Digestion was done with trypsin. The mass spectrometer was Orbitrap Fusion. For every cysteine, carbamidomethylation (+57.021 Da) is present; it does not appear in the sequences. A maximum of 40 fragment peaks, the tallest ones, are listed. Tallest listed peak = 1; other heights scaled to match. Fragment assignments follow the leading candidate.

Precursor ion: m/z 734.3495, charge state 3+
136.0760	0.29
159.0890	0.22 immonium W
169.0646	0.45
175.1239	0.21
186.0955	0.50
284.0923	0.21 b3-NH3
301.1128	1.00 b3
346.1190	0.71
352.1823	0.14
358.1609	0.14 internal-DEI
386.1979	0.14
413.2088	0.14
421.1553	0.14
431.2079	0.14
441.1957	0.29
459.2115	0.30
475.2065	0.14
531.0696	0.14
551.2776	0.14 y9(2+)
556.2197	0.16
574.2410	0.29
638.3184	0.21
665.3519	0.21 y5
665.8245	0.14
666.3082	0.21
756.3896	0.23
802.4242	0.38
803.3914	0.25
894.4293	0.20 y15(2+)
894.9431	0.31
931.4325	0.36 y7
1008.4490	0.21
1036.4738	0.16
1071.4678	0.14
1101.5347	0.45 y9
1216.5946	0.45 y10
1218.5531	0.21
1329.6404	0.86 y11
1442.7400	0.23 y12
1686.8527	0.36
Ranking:
1. GQDITDEILDGLEHGQWFK, probability 0.90
Chemical formula: C98H145N25O33
Monoisotopic mass: 2200.0437 Da
Precursor mass error: -7.7 ppm
Intensity explained: 39%
Cleavages seen: 8 of 18
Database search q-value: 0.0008
Measured neutral mass: 2200.027 Da